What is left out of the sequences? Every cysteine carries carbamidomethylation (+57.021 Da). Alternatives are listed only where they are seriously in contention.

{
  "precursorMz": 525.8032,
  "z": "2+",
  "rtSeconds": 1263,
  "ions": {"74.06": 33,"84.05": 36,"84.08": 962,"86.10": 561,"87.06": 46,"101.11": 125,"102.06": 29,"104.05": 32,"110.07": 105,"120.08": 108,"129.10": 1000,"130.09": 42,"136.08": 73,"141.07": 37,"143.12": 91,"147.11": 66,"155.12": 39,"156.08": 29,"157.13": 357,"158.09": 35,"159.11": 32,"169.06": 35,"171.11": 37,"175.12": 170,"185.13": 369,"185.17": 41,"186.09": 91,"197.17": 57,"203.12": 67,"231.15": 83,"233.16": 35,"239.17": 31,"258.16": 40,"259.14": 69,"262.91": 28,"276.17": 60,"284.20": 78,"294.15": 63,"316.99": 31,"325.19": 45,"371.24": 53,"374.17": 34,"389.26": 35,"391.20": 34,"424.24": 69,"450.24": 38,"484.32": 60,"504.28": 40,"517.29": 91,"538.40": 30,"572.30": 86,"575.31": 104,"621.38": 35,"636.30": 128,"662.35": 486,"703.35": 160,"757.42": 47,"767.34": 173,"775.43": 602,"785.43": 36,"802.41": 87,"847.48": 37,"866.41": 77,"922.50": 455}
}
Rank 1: KFISALSER
Confidence: 99%
Elemental formula: C47H79N13O14 | Monoisotopic mass: 1049.5869 Da | Mass error: +4.7 ppm | Share of listed intensity explained: 51% | Bond coverage: 7 of 8 | Protein match: Transcriptional regulator, BlaI/MecI/CopY family (ANACAC_00473, B0MA98) | Protein positions: 99-107 | Protein's organism: Anaerostipes caccae | Order not fixed by the main ion series: S7-E8
Identified fragments: 84.05 is immonium E-H2O, 84.08 is immonium K-NH3, 86.10 is immonium L/I, 101.11 is a1, 102.06 is immonium E, 120.08 is immonium F, 158.09 is y1-NH3, 175.12 is y1, 258.16 is b2-H2O, 259.14 is b2-NH3, 276.17 is b2, 371.24 is b3-H2O, 374.17 is y3-NH3, 389.26 is b3, 391.20 is y3, 504.28 is y4, 517.29 is precursor-NH3^2, 575.31 is y5, 662.35 is y6, 757.42 is y7-H2O, 775.43 is y7, 922.50 is y8

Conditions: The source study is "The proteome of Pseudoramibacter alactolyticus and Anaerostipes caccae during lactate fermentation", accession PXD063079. Species in the dataset: Anaerostipes caccae and Pseudoramibacter alactolyticus. Recorded for this sample: material: cells; time: mid-exponential phase. Digest: trypsin. Peptides were fragmented with HCD and the spectra were recorded on Q Exactive.